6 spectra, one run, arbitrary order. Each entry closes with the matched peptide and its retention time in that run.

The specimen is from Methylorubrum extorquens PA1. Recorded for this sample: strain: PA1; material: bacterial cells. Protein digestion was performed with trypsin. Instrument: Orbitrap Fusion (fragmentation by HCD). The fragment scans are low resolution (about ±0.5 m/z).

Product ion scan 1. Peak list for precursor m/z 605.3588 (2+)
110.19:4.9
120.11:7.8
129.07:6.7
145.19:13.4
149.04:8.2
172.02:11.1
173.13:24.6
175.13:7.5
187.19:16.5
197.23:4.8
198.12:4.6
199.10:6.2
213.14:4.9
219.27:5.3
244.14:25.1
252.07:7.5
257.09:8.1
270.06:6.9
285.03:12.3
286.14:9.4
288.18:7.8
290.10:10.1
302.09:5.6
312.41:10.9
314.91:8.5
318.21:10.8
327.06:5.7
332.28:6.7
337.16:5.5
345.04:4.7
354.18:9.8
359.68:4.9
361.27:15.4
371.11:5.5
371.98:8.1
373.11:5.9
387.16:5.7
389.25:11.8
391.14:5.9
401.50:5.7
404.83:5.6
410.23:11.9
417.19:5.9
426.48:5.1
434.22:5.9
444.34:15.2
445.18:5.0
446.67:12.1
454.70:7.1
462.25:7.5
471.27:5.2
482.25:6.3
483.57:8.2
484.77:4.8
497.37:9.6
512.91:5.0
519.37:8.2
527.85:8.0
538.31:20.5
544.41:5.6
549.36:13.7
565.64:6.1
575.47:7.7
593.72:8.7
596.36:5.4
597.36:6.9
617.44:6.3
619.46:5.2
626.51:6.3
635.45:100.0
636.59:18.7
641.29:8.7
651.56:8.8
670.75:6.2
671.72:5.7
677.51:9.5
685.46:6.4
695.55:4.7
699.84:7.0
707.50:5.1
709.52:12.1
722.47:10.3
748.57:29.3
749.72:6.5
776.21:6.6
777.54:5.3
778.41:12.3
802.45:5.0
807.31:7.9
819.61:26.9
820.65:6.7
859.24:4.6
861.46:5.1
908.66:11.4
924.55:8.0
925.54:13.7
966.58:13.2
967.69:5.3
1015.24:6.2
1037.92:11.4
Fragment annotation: 175.13 [y1], 538.31 [y4], 635.45 [y5], 318.21 [y5^2], 748.57 [y6], 819.61 [y7], 410.23 [y7^2], 966.58 [y8], 519.37 [y9^2], 173.13 [b2], 244.14 [b3], 391.14 [b4], 462.25 [b5], 575.47 [b6], 617.44 [y5-18], 444.34 [b5-18], 145.19 [a2], 110.19 [H immonium], 120.11 [F immonium], 445.18 [b5-18+i], 636.59 [y5+i], 749.72 [y6+i], 820.65 [y7+i], 967.69 [y8+i]
Top candidate: TAAFALPILHR
Match confidence: 99%
Lower-ranked matches: none in contention
Elution time: 62.9 minutes

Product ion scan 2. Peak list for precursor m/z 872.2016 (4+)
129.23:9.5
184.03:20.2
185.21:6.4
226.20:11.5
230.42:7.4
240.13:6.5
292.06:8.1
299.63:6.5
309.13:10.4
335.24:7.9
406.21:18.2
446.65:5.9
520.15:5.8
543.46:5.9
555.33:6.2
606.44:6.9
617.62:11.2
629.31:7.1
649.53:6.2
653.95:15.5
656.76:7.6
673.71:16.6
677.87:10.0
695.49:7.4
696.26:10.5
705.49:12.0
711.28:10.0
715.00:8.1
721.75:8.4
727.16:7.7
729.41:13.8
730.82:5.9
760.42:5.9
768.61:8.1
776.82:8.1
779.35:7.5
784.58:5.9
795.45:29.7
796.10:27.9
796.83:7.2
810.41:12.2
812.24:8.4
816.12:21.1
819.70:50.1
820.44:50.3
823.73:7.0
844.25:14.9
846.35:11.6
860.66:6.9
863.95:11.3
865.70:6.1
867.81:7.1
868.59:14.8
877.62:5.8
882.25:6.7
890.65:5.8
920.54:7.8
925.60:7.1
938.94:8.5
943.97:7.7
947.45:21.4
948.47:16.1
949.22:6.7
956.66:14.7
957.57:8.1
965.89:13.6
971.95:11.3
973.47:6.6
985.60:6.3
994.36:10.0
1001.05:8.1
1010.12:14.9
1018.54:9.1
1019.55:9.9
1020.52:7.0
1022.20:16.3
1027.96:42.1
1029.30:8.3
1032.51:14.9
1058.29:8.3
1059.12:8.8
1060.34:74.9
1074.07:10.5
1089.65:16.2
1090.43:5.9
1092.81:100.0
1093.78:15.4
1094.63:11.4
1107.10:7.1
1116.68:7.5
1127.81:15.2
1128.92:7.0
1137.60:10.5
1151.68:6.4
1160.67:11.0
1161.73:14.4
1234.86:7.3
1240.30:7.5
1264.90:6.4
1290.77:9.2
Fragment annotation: 335.24 [y2], 705.49 [y6], 947.45 [y9], 1018.54 [y10], 1089.65 [y11], 1160.67 [y12], 1127.81 [y22^2], 1240.30 [y24^2], 1060.34 [y32^3], 309.13 [b3], 1234.86 [b25^2], 184.03 [a2], 406.21 [y3 or b4], 1027.96 [b32^3 or y31^3], 948.47 [y9+i]
Top candidate: NPPPPAPPAPAPKPDPATIEKIEAAAGANDLAAC(+57.02)R
Match confidence: 99%
Lower-ranked matches: none in contention
Elution time: 71.4 minutes

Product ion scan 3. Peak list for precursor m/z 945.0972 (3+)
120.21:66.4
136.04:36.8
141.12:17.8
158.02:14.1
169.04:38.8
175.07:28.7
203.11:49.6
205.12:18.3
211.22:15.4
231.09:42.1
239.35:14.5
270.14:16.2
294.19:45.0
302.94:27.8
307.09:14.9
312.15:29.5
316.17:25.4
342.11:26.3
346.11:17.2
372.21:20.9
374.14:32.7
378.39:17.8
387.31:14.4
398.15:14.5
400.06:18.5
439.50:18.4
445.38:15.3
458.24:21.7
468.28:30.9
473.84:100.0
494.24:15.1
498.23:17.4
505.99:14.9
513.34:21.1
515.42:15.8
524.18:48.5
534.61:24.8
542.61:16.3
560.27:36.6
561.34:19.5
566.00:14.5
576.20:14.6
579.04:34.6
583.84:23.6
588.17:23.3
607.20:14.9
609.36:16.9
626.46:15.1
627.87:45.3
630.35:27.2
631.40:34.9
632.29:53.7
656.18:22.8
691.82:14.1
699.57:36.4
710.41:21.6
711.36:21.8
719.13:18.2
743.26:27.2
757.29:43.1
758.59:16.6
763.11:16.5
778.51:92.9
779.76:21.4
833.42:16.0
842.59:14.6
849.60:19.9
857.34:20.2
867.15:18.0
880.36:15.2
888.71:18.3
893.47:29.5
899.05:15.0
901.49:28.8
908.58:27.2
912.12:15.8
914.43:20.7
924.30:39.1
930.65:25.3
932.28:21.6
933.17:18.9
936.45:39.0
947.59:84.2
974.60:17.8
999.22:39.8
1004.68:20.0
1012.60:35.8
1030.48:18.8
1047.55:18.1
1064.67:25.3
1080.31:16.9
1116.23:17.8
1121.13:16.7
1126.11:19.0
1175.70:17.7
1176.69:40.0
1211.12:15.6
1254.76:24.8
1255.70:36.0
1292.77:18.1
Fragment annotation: 175.07 [y1], 374.14 [y3], 445.38 [y4], 560.27 [y5], 631.40 [y6], 778.51 [y7], 473.84 [y9^2], 1175.70 [y12], 842.59 [y17^2], 924.30 [y18^2], 231.09 [b2], 710.41 [b7-18], 203.11 [a2], 849.60 [y8 or b16-18^2], 120.21 [F immonium], 136.04 [Y immonium]
Top candidate: MVPLTSVC(+57.02)VYC(+57.02)GSGFGGDPAFADAAQR
Match confidence: 99%
Lower-ranked matches: none in contention
Elution time: 87.0 minutes

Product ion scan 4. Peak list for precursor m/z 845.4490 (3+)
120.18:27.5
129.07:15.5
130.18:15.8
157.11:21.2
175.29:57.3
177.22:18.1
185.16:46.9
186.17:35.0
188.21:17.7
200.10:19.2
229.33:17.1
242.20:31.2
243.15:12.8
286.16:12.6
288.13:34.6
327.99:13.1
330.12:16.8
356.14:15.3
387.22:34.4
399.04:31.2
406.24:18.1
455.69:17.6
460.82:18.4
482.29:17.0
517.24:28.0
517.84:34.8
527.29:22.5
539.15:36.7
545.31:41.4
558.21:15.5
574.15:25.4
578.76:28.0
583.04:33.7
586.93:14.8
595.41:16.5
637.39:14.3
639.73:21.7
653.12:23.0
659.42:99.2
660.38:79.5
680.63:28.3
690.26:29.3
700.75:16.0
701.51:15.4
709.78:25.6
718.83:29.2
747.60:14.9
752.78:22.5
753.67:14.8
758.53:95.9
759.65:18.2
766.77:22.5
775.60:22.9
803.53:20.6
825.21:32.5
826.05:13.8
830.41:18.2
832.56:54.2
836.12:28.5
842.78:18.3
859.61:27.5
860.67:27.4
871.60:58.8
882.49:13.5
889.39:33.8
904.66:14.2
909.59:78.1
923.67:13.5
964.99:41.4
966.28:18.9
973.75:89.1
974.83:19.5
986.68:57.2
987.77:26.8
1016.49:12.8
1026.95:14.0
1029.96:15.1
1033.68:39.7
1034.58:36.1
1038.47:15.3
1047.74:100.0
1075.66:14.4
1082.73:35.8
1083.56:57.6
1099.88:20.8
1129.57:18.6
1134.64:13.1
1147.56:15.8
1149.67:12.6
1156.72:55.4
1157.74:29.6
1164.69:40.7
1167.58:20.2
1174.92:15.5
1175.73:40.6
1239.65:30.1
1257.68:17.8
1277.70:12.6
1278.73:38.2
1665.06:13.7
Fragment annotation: 175.29 [y1], 288.13 [y2], 545.31 [y4], 659.42 [y5], 758.53 [y6], 871.60 [y7], 986.68 [y8], 1156.72 [y10], 1257.68 [y11], 964.99 [y17^2], 242.20 [b2], 803.53 [b7], 904.66 [b8], 1164.69 [b10], 583.04 [b10^2], 1277.70 [b11], 639.73 [b11^2], 690.26 [b12^2], 832.56 [b15^2], 889.39 [b16^2], 1147.56 [y20^2 or b10-17], 759.65 [y6+i], 987.77 [y8+i], 1157.74 [y10+i]
Top candidate: IQVEHPVTEMITGIDLVNEQIR
Match confidence: 99%
Lower-ranked matches: none in contention
Elution time: 84.5 minutes

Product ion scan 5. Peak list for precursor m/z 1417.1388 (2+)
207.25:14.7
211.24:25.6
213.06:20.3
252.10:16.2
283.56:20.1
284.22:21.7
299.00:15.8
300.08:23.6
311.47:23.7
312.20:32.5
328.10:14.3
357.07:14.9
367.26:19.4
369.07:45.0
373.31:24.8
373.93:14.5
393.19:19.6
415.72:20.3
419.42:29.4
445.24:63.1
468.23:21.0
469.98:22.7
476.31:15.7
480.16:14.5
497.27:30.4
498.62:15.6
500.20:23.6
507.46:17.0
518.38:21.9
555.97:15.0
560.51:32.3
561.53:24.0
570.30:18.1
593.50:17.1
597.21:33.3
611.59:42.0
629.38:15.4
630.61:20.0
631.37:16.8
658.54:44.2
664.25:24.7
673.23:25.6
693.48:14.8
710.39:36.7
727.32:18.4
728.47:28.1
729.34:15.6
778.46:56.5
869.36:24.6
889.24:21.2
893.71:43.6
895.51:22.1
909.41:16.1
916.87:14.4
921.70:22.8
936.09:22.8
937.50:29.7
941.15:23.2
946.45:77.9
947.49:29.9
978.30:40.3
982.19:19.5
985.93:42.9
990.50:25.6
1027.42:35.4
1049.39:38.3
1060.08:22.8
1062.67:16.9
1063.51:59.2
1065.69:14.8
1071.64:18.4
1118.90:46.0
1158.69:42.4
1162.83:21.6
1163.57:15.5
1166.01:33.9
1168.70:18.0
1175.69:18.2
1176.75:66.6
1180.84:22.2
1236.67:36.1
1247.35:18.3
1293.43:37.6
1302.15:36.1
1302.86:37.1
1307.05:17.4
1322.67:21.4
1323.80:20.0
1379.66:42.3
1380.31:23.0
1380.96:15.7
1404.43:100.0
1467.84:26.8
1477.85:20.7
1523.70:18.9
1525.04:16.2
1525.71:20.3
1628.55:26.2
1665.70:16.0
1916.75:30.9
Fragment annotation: 445.24 [y4], 631.37 [y6], 778.46 [y7], 946.45 [y9], 1175.69 [y12], 1322.67 [y13], 1379.66 [y14], 1523.70 [y16], 1302.15 [y25^2], 328.10 [b3], 629.38 [b6], 728.47 [b7], 1665.70 [y17-18], 213.06 [b2-18], 710.39 [b7-18], 729.34 [b7+i], 947.49 [y9+i], 1323.80 [y13+i]
Top candidate: MVPLTSVC(+57.02)VYC(+57.02)GSGFGGDPAFADAAQR
Match confidence: 99%
Lower-ranked matches: none in contention
Elution time: 87.0 minutes

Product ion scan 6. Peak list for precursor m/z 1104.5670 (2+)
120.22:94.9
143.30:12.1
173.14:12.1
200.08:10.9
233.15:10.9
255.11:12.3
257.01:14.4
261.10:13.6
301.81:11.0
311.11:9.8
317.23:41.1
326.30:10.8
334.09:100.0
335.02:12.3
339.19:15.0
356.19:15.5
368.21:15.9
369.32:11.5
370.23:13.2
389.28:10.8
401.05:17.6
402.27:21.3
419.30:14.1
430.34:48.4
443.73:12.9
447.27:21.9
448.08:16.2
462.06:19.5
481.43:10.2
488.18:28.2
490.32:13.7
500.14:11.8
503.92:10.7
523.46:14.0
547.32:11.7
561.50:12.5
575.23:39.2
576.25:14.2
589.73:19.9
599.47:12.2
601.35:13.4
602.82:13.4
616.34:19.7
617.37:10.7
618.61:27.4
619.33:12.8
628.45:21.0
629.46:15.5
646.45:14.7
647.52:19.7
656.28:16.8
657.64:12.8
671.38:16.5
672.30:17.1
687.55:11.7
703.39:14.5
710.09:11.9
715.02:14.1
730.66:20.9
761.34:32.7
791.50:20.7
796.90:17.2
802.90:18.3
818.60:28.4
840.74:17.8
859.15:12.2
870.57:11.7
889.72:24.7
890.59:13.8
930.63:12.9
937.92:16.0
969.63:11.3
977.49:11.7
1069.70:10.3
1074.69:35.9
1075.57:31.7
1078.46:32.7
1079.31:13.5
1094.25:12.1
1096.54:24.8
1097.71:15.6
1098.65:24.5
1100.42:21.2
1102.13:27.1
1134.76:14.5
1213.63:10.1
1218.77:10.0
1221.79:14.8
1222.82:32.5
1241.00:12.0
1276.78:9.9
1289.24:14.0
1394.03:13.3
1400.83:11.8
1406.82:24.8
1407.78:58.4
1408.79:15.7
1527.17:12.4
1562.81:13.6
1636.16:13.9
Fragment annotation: 317.23 [y3], 430.34 [y4], 616.34 [y5], 687.55 [y6], 930.63 [y8], 1074.69 [y10], 1221.79 [y11], 1406.82 [y13], 1562.81 [y15], 334.09 [b3], 447.27 [b4], 575.23 [b5], 646.45 [b6], 703.39 [b7], 1134.76 [b11], 599.47 [y5-17], 628.45 [b6-18], 419.30 [a4], 547.32 [a5], 120.22 [F immonium], 576.25 [b5+i]
Top candidate: ADFIQAGVGQFGSGWAWLAVK
Match confidence: 99%
Lower-ranked matches: none in contention
Elution time: 105.6 minutes